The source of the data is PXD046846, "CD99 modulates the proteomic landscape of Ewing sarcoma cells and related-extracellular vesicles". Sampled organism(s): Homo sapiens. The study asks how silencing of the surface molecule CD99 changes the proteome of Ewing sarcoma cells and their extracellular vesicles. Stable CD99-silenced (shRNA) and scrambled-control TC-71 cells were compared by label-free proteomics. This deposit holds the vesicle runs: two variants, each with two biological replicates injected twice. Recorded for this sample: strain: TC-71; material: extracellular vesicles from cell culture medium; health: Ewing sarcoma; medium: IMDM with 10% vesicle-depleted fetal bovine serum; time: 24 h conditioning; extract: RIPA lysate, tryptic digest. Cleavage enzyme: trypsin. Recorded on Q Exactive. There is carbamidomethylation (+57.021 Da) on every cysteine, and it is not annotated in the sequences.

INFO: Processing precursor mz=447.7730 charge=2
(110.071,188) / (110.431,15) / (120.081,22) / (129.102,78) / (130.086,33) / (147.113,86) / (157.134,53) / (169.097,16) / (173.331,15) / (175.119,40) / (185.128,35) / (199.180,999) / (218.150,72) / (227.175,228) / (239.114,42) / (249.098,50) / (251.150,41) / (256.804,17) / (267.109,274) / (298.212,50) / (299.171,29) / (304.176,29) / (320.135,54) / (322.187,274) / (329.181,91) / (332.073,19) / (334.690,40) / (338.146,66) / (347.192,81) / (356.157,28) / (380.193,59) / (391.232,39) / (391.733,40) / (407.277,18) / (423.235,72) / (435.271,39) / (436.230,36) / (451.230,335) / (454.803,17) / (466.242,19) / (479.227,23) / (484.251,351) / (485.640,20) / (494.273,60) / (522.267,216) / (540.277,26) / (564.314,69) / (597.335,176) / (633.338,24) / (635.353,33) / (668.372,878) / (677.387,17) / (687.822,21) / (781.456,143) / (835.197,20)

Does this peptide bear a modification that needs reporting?
No, none.

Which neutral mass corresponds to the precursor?
It is 893.531 Da, since (m/z − 1.00728) × 2 gives that value.

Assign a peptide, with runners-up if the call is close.
- LIALHEAK	near certain, 99%

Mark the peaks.
147.113 = y_1; 218.150 = y_2; 347.192 = y_3; 484.251 = y_4; 597.335 = y_5; 299.171 = y_5 2+; 668.372 = y_6; 334.690 = y_6 2+; 781.456 = y_7; 391.232 = y_7 2+; 227.175 = b_2; 298.212 = b_3; 129.102 = y_1-H2O; 130.086 = y_1-NH3; 329.181 = y_3-H2O; 466.242 = y_4-H2O; 199.180 = a_2; 157.134 = internal-IA-CO; 185.128 = internal-IA; 239.114 = internal-HE-CO; 249.098 = internal-HE-H2O; 251.150 = internal-LH; 267.109 = internal-HE; 320.135 = internal-HEA-H2O; 322.187 = internal-ALH; 338.146 = internal-HEA; 380.193 = internal-LHE; 435.271 = internal-IALH; 451.230 = internal-ALHE; 110.071 = imm(H)

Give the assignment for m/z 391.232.
m/z 391.232 represents y_7 2+, namely the last 7 residues (IALHEAK), charge 2+.

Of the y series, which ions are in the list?
y1, y2, y3, y4, y5, y6 and y7.

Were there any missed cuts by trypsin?
No site was missed.